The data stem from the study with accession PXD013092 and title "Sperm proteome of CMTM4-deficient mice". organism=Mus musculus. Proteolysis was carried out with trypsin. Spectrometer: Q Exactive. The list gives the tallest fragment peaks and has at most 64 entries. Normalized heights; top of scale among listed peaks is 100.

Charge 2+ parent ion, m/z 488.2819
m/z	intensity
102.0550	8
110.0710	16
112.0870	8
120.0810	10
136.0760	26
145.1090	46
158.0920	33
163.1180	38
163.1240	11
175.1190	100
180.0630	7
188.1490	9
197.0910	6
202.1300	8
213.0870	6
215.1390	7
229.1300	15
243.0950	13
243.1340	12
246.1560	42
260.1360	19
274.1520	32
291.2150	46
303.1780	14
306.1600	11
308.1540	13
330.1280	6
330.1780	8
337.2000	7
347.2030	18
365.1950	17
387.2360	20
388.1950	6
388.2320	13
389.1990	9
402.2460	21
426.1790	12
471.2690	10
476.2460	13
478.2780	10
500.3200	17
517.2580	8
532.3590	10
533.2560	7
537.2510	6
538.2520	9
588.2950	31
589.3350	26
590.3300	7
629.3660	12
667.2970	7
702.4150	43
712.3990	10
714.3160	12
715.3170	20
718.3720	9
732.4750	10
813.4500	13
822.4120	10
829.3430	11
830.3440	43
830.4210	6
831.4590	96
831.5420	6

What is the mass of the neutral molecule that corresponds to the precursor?
974.549 Da, where the mass equals 2 times (m/z − 1.00728).

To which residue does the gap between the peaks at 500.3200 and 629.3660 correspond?
The gap comes to 129.0460. The residue that fits is glutamate (E), residue mass 129.0426.

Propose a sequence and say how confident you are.
[iTRAQ4plex]-ELLETAR
How sure: almost certain, 99%
Runners-up: none

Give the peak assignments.
175.1190 [y1 +R], 246.1560 [y2 +A], 347.2030 [y3 +T], 476.2460 [y4 +E], 589.3350 [y5 +L], 702.4150 [y6 +L], 274.1520 [b1 +[iTRAQ4plex]-E], 387.2360 [b2 +L], 500.3200 [b3 +L], 629.3660 [b4 +E], 158.0920 [y1-NH3], 229.1300 [y2-NH3], 330.1780 [y3-NH3], 712.3990 [b5-H2O], 102.0550 [imm. E], 112.0870 [imm. R-NH3], 145.1090 [tag ion]

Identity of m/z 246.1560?
The peak at m/z 246.1560 belongs to y2, i.e. the last 2 residues (AR), charge 1+.

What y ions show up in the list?
y1, y2, y3, y4, y5 and y6.